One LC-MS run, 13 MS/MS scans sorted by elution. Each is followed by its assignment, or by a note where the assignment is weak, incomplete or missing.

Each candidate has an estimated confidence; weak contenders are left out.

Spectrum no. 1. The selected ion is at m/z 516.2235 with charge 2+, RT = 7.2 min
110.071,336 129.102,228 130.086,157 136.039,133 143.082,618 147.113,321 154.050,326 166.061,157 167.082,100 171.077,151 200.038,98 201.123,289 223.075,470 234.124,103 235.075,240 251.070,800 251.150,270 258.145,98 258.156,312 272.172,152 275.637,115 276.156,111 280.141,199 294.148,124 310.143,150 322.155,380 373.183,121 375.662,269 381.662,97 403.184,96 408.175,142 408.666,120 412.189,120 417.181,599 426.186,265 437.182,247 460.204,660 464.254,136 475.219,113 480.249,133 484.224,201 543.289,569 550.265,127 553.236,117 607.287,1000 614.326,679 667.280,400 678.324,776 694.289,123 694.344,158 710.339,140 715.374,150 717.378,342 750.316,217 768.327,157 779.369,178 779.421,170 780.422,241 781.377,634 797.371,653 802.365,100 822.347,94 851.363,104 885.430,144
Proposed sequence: SM[Dioxidation]STEGLM[Oxidation]K
Posterior probability: 0.85
Elemental formula: C39H70N10O18S2 | Mass error: +1.3 ppm | Explained intensity: 21% | Cleavages seen: 5 of 8 | Measured neutral mass: 1030.432 Da
Peaks accounted for: b2 (251.070), y7 (781.377), a2 (223.075), y7-CH4SO (717.378), y1 (147.113), y1-H2O (129.102), parent-CH4SO++ (484.224), y6 (694.344), y1-NH3 (130.086), y4 (464.254), y2 (294.148)

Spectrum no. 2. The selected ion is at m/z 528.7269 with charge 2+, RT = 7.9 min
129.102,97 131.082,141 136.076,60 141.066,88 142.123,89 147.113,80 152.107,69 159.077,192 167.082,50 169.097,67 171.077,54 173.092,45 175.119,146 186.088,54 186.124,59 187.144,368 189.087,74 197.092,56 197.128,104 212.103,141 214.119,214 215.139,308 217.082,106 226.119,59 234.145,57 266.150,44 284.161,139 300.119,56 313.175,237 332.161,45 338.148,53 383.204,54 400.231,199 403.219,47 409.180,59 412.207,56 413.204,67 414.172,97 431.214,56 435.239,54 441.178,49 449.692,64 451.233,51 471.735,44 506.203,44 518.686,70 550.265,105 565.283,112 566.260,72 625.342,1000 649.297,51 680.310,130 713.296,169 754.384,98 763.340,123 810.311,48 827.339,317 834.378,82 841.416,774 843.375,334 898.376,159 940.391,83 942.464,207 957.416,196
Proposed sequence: ASANM[Dioxidation]DLM[Oxidation]R
Posterior probability: 0.90
Elemental formula: C39H69N13O17S2 | Mass error: +1.6 ppm | Explained intensity: 24% | Cleavages seen: 6 of 8 | Measured neutral mass: 1055.439 Da
Peaks accounted for: y6 (827.339), b2 (159.077), y5 (713.296), y7 (898.376), y1 (175.119), a2 (131.082), b3-H2O (212.103), y6-CH4SO (763.340), y4 (550.265), y6++ (414.172), b2-H2O (141.066), y7-CH4SO (834.378), y7++ (449.692), y3 (435.239), y5-CH4SO (649.297), y7-NH3++ (441.178), y6-NH3 (810.311)

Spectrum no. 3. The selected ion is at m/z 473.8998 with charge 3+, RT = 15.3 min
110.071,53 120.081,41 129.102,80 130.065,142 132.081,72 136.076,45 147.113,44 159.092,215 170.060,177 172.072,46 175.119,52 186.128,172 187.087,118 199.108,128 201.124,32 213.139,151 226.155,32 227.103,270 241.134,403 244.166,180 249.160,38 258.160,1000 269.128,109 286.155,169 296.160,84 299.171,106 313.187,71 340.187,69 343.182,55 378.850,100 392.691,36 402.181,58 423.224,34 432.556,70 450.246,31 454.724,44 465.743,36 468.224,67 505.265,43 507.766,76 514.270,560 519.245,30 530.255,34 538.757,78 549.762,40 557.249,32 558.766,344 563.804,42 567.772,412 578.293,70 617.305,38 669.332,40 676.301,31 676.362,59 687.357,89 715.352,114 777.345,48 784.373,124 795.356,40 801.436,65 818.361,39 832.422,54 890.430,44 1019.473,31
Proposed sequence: WVPEITHH[Oxidation]C[Carbamidomethyl]PK
Posterior probability: 0.70
Measured neutral mass: 1418.678 Da
Peaks accounted for: a2 (258.160), y9++ (567.772), y9-H2O++ (558.766), imm(W) (159.092), y2 (244.166), b2 (286.155), y9+++ (378.850), y1-H2O (129.102), internal-PEITH (578.293), internal-PEI (340.187), parent-NH3+++ (468.224), imm(H) (110.071), y6-H2O (777.345), y7-H2O (890.430), y1 (147.113), y7++ (454.724), y6 (795.356), y10++ (617.305), y2-H2O (226.155), y4 (557.249), y8-H2O (1019.473), y8++ (519.245)

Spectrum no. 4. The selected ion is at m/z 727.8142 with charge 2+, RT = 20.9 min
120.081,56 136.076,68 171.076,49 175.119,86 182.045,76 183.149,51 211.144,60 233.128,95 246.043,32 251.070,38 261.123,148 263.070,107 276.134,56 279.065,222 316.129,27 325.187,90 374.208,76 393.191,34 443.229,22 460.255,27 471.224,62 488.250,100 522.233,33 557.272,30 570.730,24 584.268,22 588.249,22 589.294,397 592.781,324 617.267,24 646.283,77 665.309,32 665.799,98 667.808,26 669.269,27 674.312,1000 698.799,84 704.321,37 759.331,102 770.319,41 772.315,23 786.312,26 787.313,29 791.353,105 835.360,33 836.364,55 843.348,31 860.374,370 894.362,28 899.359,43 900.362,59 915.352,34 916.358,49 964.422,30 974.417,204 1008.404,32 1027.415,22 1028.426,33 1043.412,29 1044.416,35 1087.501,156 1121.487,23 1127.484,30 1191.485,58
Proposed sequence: no reliable match
Measured neutral mass: 1453.614 Da

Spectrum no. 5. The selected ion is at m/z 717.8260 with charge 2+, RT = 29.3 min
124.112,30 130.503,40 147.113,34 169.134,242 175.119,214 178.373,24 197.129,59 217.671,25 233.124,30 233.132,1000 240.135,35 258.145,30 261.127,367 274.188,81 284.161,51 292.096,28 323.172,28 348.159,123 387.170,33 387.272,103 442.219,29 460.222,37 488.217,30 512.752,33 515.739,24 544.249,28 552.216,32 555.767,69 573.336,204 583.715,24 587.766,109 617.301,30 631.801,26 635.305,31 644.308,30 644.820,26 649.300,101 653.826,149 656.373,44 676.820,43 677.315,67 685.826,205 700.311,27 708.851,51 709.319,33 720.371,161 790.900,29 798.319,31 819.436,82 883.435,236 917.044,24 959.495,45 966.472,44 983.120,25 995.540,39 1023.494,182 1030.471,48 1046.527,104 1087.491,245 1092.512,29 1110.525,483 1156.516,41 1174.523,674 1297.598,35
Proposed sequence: M[Oxidation]ISGM[Dioxidation]YMGELVR
Posterior probability: 0.55
Competing matches: M[Oxidation]ISGMYM[Dioxidation]GELVR, probability 0.35
Measured neutral mass: 1433.637 Da
Peaks accounted for (top candidate): a2 (233.132), y10 (1174.523), b2 (261.127), y9 (1087.491), y1 (175.119), parent-CH4SO++ (685.826), y5 (573.336), b3 (348.159), y10++ (587.766), y3 (387.272), y2 (274.188), b2-CH4SO (197.129), b3-CH4SO (284.161), y8 (1030.471), y10-H2O (1156.516), internal-ISG-H2O (240.135), b4-H2O (387.170), parent-NH3++ (709.319), y11-H2O++ (635.305), b7-CH4SO (798.319), internal-ISG (258.145), y11++ (644.308), y9++ (544.249), y8++ (515.739)

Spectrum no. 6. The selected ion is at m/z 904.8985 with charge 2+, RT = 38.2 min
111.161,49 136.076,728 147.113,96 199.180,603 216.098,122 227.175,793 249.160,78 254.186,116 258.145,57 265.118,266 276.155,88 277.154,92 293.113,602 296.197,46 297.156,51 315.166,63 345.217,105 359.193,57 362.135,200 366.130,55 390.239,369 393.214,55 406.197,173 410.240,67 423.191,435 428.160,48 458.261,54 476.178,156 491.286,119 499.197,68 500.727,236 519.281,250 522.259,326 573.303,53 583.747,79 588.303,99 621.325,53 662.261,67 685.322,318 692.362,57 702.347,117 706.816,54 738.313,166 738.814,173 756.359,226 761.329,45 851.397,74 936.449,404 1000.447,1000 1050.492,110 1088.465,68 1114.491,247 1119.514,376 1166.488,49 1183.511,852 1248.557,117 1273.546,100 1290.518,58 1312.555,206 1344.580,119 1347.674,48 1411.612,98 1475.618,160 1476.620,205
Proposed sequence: LLYEC[Carbamidomethyl]NPM[Dioxidation]AYVM[Oxidation]EK
Posterior probability: 0.85
Elemental formula: C78H121N17O26S3 | Mass error: -0.3 ppm | Explained intensity: 39% | Cleavages seen: 9 of 13 | Measured neutral mass: 1807.782 Da
Peaks accounted for: b2 (227.175), imm(Y) (136.076), a2 (199.180), y3 (423.191), b3 (390.239), y4 (522.259), y5 (685.322), b4 (519.281), y6 (756.359), internal-LYE (406.197), a4 (491.286), y1 (147.113), y2 (276.155), y10 (1290.518), y6-CH4SO (692.362), y2-H2O (258.145), y3-CH4SO (359.193), y4-CH4SO (458.261), y5-CH4SO (621.325)

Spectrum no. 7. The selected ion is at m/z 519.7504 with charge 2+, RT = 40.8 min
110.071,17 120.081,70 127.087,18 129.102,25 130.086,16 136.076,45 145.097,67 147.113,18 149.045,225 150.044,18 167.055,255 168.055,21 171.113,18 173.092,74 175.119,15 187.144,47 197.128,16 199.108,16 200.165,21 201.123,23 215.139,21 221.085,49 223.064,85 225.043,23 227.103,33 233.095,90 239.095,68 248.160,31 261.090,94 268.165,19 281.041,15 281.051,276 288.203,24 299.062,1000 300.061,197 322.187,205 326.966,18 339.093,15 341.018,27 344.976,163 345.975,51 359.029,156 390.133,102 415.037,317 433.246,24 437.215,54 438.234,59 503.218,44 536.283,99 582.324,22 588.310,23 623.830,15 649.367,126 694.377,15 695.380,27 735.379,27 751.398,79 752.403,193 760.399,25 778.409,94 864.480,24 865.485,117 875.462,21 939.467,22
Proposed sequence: M[Dioxidation]PELVDFR
Posterior probability: 0.90
Elemental formula: C45H71N11O15S | Mass error: +1.0 ppm | Explained intensity: 21% | Cleavages seen: 7 of 7 | Measured neutral mass: 1037.486 Da
Peaks accounted for: y2 (322.187), y5 (649.367), b3 (390.133), y4 (536.283), y6 (778.409), b2 (261.090), a2 (233.095), imm(F) (120.081), y7++ (438.234), y3 (437.215), b4 (503.218), y6-H2O (760.399), y7 (875.462), y1 (175.119)

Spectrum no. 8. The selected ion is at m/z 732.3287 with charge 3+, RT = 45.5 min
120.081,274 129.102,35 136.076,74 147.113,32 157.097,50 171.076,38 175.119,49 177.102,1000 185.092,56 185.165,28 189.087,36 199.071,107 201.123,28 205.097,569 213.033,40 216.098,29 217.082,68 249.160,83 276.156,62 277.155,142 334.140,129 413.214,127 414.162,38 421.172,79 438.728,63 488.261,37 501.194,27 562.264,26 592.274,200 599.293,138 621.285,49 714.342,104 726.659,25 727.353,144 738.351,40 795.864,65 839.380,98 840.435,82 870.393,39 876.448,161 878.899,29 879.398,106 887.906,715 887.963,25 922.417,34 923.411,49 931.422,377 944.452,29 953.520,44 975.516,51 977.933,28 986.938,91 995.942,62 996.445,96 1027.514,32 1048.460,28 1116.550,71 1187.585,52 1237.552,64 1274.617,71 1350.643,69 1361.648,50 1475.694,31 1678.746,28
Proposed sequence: GFESPSDNSSAM[Dioxidation]LLQWHEK
Posterior probability: 0.90
Elemental formula: C94H139N25O34S | Mass error: +0.3 ppm | Explained intensity: 77% | Cleavages seen: 17 of 18 | Measured neutral mass: 2193.964 Da
Peaks accounted for: a2 (177.102), y15++ (887.906), b2 (205.097), y16++ (931.422), imm(F) (120.081), y5 (727.353), y4 (599.293), b3 (334.140), y3 (413.214), internal-ES-H2O (199.071), y15-NH3++ (879.398), y14++ (839.380), y17++ isotope (996.445), y17-H2O++ (986.938), y6 (840.435), b4 (421.172), y10 (1274.617), y8 (1116.550), internal-ES (217.082), y13++ (795.864), y2 (276.156), y17++ (995.942), internal-SP (185.092), y9 (1187.585), y11 (1361.648), internal-SP-CO (157.097), y16+++ (621.285), y7 (953.520), y12++ (738.351), internal-PSDN (414.162), internal-ES-CO (189.087), y1-H2O (129.102), y16-H2O++ (922.417), y1 (147.113), y12 (1475.694), y15-H2O++ (878.899), internal-PSDNS (501.194), parent-NH3+++ (726.659)

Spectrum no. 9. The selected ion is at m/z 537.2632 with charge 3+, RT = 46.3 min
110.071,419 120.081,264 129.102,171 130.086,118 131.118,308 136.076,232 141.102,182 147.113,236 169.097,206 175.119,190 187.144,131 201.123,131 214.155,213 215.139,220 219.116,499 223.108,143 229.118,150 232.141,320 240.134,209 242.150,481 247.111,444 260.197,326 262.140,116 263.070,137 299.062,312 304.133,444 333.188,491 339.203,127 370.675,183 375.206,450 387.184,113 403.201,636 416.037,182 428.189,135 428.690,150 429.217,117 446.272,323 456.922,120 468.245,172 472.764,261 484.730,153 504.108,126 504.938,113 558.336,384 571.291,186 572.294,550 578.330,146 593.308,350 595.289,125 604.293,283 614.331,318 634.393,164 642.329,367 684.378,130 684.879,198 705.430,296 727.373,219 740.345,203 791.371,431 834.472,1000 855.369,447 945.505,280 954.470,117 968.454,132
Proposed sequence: M[Oxidation]VGVPAALDM[Dioxidation]MLTGR
Posterior probability: 0.55
Competing matches: M[Oxidation]VGVPAALDMM[Dioxidation]LTGR, probability 0.35
Measured neutral mass: 1608.768 Da
Peaks accounted for (top candidate): b4 (403.201), a2 (219.116), y3 (333.188), a4 (375.206), y7 (855.369), b3 (304.133), b2 (247.111), b7 (642.329), y4 (446.272), y2 (232.141), a7 (614.331), y11++ (604.293), b3-CH4SO (240.134), y6 (740.345), y1 (175.119), b6 (571.291), y6++ (370.675), internal-PAALD (468.245), y8++ (484.730), b7-CH4SO (578.330), y7++ (428.189), y8 (968.454), b4-CH4SO (339.203), y11-H2O++ (595.289)

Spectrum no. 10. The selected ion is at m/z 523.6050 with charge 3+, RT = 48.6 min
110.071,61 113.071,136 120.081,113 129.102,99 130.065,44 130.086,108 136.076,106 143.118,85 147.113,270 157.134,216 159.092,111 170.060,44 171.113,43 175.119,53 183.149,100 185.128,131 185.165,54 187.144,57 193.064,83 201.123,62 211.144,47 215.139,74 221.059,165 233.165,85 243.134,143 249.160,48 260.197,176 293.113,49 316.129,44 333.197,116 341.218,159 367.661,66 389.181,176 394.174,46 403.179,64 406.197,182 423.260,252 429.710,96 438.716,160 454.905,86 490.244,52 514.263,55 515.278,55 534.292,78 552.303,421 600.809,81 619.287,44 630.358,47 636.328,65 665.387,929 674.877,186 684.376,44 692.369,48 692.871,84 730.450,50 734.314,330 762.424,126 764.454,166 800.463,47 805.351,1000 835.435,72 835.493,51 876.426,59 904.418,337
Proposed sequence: GM[Dioxidation]LREDAVLEYLK
Posterior probability: 0.85
Elemental formula: C68H113N17O23S | Mass error: +1.0 ppm | Explained intensity: 68% | Cleavages seen: 10 of 12 | Measured neutral mass: 1567.793 Da
Peaks accounted for: b7 (805.351), y5 (665.387), y4 (552.303), b8 (904.418), b6 (734.314), y1 (147.113), y3 (423.260), y11++ (674.877), internal-LEY (406.197), y2 (260.197), y6 (764.454), b2 (221.059), internal-LE (243.134), y5++ (333.197), y1-NH3 (130.086), imm(Y) (136.076), y1-H2O (129.102), internal-AV-CO (143.118), a2 (193.064), y4-H2O (534.292), internal-LE-CO (215.139), b6++ (367.661), b7++ (403.179), a8 (876.426), internal-LRED (514.263), b4 (490.244), y7 (835.493), internal-EY (293.113), b7-H2O++ (394.174), b3-H2O (316.129), b5 (619.287), internal-AV (171.113)

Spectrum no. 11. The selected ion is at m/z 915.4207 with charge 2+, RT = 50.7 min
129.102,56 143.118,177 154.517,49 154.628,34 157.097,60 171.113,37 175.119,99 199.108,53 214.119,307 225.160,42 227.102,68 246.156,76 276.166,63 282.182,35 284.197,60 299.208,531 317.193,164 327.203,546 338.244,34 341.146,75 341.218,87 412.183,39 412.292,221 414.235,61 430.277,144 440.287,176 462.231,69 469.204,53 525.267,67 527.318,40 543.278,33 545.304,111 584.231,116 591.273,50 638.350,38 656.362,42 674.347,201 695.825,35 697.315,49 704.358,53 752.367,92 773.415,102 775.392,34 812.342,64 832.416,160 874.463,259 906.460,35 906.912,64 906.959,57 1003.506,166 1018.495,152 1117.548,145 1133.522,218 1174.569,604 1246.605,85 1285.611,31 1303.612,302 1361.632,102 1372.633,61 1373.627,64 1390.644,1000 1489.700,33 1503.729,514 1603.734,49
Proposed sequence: PENQDIDWGALEGETR
Posterior probability: 0.99
Elemental formula: C77H116N22O30 | Mass error: +2.2 ppm | Explained intensity: 20% | Cleavages seen: 13 of 15 | Measured neutral mass: 1828.827 Da
Peaks accounted for: y10 (1133.522), y8 (832.416), y9 (1018.495), b5 (584.231), y12 (1361.632), y1 (175.119), y11 (1246.605), b3 (341.146), y4 (462.231), b2 (227.102), parent-NH3++ (906.912), b7 (812.342), y2 (276.166), y6 (704.358), b4 (469.204), a2 (199.108), y5 (591.273), b6 (697.315), y14 (1603.734), y7 (775.392), y13 (1489.700)

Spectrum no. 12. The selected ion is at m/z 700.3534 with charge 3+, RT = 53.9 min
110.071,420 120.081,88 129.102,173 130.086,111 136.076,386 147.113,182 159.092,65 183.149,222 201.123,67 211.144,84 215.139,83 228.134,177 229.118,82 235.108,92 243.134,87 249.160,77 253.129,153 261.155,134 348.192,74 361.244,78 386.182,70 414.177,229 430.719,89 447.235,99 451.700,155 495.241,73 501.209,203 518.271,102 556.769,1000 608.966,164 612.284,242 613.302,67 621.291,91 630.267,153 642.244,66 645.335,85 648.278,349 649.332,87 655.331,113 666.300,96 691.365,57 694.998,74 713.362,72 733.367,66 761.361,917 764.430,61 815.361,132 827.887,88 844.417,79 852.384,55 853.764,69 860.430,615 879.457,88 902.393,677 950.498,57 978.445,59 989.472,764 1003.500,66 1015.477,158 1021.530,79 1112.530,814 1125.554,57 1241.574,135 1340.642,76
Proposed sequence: LNLEAINYM[Oxidation]AADGDFK[Carbamidomethyl]IK
Posterior probability: 0.35
Measured neutral mass: 2098.038 Da
Peaks accounted for: imm(Y) (136.076), y1 (147.113), b2 (228.134), y1-H2O (129.102), y1-NH3 (130.086), imm(F) (120.081), y7 (879.457), y9 (1021.530), y6 (764.430), y8 (950.498)

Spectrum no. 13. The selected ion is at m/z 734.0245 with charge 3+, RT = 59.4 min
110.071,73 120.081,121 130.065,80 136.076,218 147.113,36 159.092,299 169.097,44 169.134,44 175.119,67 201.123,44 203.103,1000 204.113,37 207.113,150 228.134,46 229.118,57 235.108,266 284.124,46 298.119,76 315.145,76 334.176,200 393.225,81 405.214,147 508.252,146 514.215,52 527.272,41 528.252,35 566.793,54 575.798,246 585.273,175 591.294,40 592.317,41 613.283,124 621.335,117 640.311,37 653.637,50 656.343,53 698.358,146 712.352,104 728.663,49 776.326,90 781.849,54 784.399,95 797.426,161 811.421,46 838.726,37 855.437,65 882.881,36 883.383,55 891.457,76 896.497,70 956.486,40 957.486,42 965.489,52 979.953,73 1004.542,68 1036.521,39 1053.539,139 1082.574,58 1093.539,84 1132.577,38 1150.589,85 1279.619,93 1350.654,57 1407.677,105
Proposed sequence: SPGMIKDC[Carbamidomethyl]GATWVVLGHSER
Posterior probability: 0.90
Elemental formula: C94H150N28O29S2 | Mass error: -2.2 ppm | Explained intensity: 18% | Cleavages seen: 9 of 19 | Measured neutral mass: 2199.052 Da
Peaks accounted for: imm(W) (159.092), y5 (585.273), y7 (797.426), y6 (698.358), imm(H) (110.071), y8 (896.497), y1 (175.119), y9 (1082.574), y12++ (656.343), y10++ (592.317), y4 (528.252)

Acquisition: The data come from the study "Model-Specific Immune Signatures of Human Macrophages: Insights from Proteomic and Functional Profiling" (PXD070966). The sample under study is from Homo sapiens. The study compares the proteomes of primary human blood monocyte-derived macrophages with the macrophage-like cell line models THP-1 and BLaER1. Cells were left untreated or stimulated with IFN-gamma or IL-4 for 6, 24 or 48 hours and analysed by label-free proteomics alongside metabolic assays. These runs are primary macrophages from one donor, IFN-gamma-stimulated or untreated at 48 hours. Sample details: material: PBMC-derived macrophages; treatment: untreated; time: 48 h; medium: RPMI-1640 with 5% human serum and M-CSF. Protein digestion was performed with trypsin. Fragmentation: HCD; instrument: Orbitrap Exploris 480.